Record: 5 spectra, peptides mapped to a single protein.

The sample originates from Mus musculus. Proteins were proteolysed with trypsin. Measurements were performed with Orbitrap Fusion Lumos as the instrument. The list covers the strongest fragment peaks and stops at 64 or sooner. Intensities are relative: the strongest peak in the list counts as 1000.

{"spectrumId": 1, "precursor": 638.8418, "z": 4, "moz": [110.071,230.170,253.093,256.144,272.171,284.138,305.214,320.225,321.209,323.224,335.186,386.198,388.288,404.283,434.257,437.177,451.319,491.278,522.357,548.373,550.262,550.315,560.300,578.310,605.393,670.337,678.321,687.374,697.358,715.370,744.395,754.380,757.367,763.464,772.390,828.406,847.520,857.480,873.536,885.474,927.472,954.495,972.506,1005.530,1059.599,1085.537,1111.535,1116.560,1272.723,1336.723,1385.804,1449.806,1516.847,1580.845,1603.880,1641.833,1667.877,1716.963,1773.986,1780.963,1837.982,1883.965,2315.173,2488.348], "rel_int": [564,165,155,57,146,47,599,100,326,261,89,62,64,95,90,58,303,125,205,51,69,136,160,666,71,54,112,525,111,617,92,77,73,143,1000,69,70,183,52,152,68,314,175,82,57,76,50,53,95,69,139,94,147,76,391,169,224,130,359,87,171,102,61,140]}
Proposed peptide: [TMTpro]-EGSHGLSMLGRPDIEM[Oxidation]AK[TMTpro], 0.99
Fragment matches:
451.319  y1
522.357  y2
1336.723  y9
1449.806  y10
1580.845  y11
1667.877  y12
1780.963  y13
1837.982  y14
434.257  b1
491.278  b2
578.310  b3
715.370  b4
772.390  b5
885.474  b6
972.506  b7
1641.833  b13
1883.965  b15
605.393  y3-CH4SO
847.520  y5-CH4SO
1059.599  y7-CH4SO
1272.723  y9-CH4SO
1385.804  y10-CH4SO
1516.847  y11-CH4SO
1603.880  y12-CH4SO
1716.963  y13-CH4SO
1773.986  y14-CH4SO
560.300  b3-H2O
697.358  b4-H2O
754.380  b5-H2O
954.495  b7-H2O
1085.537  b8-H2O
550.315  a3
687.374  a4
744.395  a5
857.480  a6
110.071  immonium H
305.214  tag ion

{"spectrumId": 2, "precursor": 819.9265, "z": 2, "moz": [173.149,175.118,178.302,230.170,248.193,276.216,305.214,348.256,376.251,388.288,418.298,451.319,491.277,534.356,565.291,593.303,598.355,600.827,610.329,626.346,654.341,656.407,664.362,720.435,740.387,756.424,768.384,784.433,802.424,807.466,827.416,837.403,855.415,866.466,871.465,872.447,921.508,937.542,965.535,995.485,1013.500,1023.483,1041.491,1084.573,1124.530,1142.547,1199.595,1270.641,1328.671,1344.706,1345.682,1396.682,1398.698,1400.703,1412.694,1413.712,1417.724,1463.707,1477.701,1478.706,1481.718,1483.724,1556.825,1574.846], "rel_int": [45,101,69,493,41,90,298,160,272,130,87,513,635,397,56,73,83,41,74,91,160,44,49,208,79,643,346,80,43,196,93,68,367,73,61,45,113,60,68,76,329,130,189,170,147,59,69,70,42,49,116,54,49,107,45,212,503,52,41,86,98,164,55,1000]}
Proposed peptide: [TMTpro]-ADYNSWM[Oxidation]K[TMTpro], 0.99
Fragment matches:
451.319  y1
598.355  y2
784.433  y3
871.465  y4
376.251  b1
491.277  b2
654.341  b3
768.384  b4
855.415  b5
1041.491  b6
534.356  y2-CH4SO
720.435  y3-CH4SO
807.466  y4-CH4SO
921.508  y5-CH4SO
1084.573  y6-CH4SO
1199.595  y7-CH4SO
837.403  b5-H2O
1023.483  b6-H2O
1124.530  b7-CH4SO
348.256  a1
626.346  a3
740.387  a4
827.416  a5
1013.500  a6
305.214  tag ion

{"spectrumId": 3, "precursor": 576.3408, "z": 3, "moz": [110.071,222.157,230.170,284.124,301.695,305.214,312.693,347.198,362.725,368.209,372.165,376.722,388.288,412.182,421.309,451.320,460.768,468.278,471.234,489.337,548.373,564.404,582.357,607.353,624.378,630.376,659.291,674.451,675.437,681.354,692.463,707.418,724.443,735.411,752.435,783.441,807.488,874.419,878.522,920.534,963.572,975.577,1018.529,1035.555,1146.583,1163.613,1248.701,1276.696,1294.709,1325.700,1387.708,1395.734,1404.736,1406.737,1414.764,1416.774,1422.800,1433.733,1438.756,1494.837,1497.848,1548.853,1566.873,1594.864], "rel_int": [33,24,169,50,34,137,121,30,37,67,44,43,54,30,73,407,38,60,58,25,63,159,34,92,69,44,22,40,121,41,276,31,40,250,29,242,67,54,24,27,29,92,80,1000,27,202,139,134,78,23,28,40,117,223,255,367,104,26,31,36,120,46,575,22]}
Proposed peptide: [TMTpro]-YRQPADQLK[TMTpro], 0.99
Fragment matches:
451.320  y1
564.404  y2
692.463  y3
807.488  y4
878.522  y5
975.577  y6
630.376  y8^2
468.278  b1
624.378  b2
312.693  b2^2
752.435  b3
376.722  b3^2
920.534  b5
460.768  b5^2
1035.555  b6
1163.613  b7
1276.696  b8
674.451  y3-H2O
675.437  y3-NH3
607.353  b2-NH3
735.411  b3-NH3
368.209  b3-NH3^2
1018.529  b6-NH3
1146.583  b7-NH3
724.443  a3
1248.701  a8
284.124  int(PAD)
412.182  int(QPAD)
305.214  tag ion

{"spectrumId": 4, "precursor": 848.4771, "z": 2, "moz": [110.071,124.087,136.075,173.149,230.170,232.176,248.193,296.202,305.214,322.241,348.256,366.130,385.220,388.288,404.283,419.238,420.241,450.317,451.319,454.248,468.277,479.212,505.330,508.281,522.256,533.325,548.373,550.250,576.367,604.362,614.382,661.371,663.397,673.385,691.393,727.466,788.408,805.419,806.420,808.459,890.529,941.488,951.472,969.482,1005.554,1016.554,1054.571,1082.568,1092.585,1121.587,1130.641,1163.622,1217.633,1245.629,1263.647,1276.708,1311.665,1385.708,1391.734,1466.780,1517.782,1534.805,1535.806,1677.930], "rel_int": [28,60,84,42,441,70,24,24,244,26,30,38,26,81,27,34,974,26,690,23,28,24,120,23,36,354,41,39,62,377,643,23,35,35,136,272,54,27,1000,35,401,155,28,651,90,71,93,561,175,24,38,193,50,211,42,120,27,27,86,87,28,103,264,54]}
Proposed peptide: [TMTpro]-DIASDYLYK[TMTpro], 0.99
Fragment matches:
451.319  y1
614.382  y2
727.466  y3
890.529  y4
1005.554  y5
1092.585  y6
1163.622  y7
1276.708  y8
420.241  b1
533.325  b2
604.362  b3
691.393  b4
806.420  b5
969.482  b6
1082.568  b7
1245.629  b8
673.385  b4-H2O
788.408  b5-H2O
951.472  b6-H2O
505.330  a2
576.367  a3
663.397  a4
941.488  a6
1054.571  a7
1217.633  a8
366.130  int(SDY)
479.212  int(SDYL)
136.075  immonium Y
305.214  tag ion

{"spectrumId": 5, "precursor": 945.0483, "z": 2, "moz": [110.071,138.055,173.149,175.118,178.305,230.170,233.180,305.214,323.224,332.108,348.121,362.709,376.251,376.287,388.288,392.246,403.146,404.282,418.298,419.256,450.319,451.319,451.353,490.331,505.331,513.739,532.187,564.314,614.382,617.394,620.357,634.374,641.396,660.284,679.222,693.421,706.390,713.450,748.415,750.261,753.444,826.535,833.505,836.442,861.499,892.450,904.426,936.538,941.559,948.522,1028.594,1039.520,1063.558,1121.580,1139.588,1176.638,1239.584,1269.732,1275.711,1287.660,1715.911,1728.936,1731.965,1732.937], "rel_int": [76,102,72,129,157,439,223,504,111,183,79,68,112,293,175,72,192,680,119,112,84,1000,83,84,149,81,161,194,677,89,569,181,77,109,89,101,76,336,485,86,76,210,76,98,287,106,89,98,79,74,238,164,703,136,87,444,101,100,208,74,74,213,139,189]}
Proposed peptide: [TMTpro]-VTDQISDIVYK[TMTpro], 0.99
Fragment matches:
451.319  y1
614.382  y2
713.450  y3
826.535  y4
941.559  y5
1028.594  y6
1269.732  y8
404.282  b1
505.331  b2
620.357  b3
748.415  b4
861.499  b5
948.522  b6
1063.558  b7
1176.638  b8
1275.711  b9
376.287  a1
833.505  a5
936.538  parent-NH3^2
305.214  tag ion

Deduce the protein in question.
Nebulin (Neb, A0A571BF58).